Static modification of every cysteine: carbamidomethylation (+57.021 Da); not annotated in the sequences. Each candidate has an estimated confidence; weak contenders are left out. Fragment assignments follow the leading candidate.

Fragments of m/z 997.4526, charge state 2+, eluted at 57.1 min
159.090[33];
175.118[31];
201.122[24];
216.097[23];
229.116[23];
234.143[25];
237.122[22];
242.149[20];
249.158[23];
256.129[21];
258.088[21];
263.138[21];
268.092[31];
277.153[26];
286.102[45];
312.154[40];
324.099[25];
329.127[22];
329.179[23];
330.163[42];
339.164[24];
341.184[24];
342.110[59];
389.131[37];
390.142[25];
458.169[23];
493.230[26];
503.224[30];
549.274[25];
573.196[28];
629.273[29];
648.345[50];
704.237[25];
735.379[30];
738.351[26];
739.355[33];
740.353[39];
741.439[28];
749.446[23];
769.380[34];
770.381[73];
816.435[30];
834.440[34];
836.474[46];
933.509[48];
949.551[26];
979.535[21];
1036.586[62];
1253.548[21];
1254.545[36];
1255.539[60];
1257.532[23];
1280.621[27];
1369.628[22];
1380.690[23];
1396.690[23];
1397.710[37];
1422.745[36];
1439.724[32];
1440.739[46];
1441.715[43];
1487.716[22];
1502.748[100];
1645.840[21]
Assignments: y2 (342.110), b5 (549.274), b6 (648.345), b7 (735.379), b8 (834.440), b9 (933.509), b12 (1280.621), y2-H2O (324.099), b8-H2O (816.435), b14-NH3++ (739.355)
Best hit: PTHVNVSVVM(ox)AEVDGTCY (0.90)
Precursor error: -0.7 ppm
Bond coverage: 7 of 17
From protein: Isoform 1 of Immunoglobulin heavy constant alpha 1 (IGHA1, P01876-1)
Protein's organism: Homo sapiens
Measured neutral mass: 1992.891 Da
Stretches of unproven order: P1-N5, M10-E12, V13-T16, C17-Y18

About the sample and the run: organism=Homo sapiens. Digestion protease: trypsin. Instrument: Q Exactive, HCD.